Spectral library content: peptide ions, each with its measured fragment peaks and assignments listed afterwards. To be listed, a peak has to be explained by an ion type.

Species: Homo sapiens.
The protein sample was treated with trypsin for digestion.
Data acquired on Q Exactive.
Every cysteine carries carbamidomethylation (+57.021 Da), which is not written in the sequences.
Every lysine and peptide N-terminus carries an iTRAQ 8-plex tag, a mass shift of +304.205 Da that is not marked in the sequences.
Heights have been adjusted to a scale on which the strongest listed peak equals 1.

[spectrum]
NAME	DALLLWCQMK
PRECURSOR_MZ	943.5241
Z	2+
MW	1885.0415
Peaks
159.092;0.17 [Imm-W] 289.096;0.08 [internal CQ]
305.209;0.16 [whole tag] 420.237;1.00 [b1]
451.315;0.42 [y1] 463.277;0.11 [a2]
491.273;0.61 [b2] 576.363;0.23 [a3]
582.356;0.13 [y2] 604.358;0.86 [b3]
689.447;0.12 [a4] 717.442;0.71 [b4]
830.526;0.44 [b5] 870.443;0.12 [y4]
1056.520;0.12 [y5]
Assignment confidence: 0.99

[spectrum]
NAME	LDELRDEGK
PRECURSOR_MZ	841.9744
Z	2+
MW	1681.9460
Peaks
305.209;0.53 [whole tag] 418.293;0.61 [b1]
451.315;0.43 [y1] 508.338;0.33 [y2]
533.321;1.00 [b2] 575.823;0.32 [y7++]
637.381;0.26 [y3] 662.363;0.44 [b3]
1046.578;0.42 [b6] 1150.633;0.28 [y7]
Assignment confidence: 0.99

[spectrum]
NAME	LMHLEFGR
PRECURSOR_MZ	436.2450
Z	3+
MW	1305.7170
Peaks
104.053;0.07 [Imm-M] 110.072;1.00 [Imm-H]
112.087;0.04 [Imm-R-NH3] 158.092;0.12 [y1-NH3]
175.119;0.12 [y1] 215.115;0.08 [y2-NH3]
215.139;0.04 [internal LE-CO] 223.155;0.06 [internal HL-CO]
243.133;0.04 [internal LE] 251.150;0.04 [internal HL]
269.108;0.03 [internal MH] 343.700;0.04 [b3++]
362.182;0.09 [y3-NH3] 379.209;0.17 [y3]
390.298;0.12 [a1] 418.293;0.50 [b1]
490.242;0.04 [y4-H2O] 508.252;0.18 [y4]
521.338;0.13 [a2] 549.333;0.30 [b2]
621.336;0.22 [y5] 758.392;0.06 [y6]
889.433;0.03 [y7]
Assignment confidence: 0.99

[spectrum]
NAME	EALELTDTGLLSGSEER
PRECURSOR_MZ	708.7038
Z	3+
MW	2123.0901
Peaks
102.055;0.26 [Imm-E] 175.119;0.78 [y1]
304.161;0.35 [y2] 434.252;0.39 [b1]
505.287;0.53 [b2] 577.258;0.49 [y5]
618.374;0.47 [b3] 664.289;0.88 [y6]
747.417;1.00 [b4] 777.373;0.47 [y7]
860.500;0.34 [b5]
Assignment confidence: 0.99

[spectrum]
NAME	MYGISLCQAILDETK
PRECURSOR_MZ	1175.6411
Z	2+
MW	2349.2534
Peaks
136.076;0.32 [Imm-Y] 305.210;0.70 [whole tag]
408.259;0.23 [a1] 436.250;1.00 [b1]
451.317;0.76 [y1] 552.364;0.26 [y2]
571.319;0.32 [a2] 599.314;0.37 [b2]
656.338;0.70 [b3] 681.409;0.21 [y3]
856.451;0.32 [b5] 909.515;0.21 [y5]
Assignment confidence: 0.90